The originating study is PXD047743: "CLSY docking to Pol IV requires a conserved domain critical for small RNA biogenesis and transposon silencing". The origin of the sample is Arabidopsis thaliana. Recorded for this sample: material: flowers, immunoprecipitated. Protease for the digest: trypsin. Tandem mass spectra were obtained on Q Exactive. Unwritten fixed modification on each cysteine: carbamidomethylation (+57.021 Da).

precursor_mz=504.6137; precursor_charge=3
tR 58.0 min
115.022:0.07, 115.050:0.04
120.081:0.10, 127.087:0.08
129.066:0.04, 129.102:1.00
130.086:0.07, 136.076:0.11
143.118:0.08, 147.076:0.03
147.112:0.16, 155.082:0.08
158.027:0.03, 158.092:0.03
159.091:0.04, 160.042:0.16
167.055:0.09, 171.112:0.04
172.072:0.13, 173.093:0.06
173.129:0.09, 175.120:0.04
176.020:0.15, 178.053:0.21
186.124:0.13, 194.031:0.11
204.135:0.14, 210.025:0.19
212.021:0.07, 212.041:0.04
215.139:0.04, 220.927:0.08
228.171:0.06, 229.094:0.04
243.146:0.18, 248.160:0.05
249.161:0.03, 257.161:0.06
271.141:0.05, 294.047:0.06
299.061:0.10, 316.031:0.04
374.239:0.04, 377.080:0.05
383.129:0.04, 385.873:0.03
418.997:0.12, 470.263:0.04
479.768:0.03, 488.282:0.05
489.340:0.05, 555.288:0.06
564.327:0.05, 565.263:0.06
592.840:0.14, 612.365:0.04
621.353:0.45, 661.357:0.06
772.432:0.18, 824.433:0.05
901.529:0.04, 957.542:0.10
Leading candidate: GGGVGGGIGKGGGIGGGIGK
Confidence in the match: confident, 99%
Lower-ranked matches: none found
Precursor mass error: -1.5 ppm; Bonds covered: 11 of 19; Protein match: Transmembrane protein (KRATOS, Q9LW52); Taxon: Arabidopsis thaliana; Order not fixed by the main ion series: G7-I8, G9-K10, G11-I14, G17-I18
Identified fragments: 129.102 = y1-H2O, 621.353 = y16++, 243.146 = a4, 772.432 = y10, 147.112 = y1, 204.135 = y2, 592.840 = y15++, 172.072 = b3, 186.124 = y2-H2O, 957.542 = y12, 130.086 = y1-NH3, 555.288 = b8, 564.327 = y14++, 488.282 = y6, 271.141 = b4, 374.239 = y4, 115.050 = b2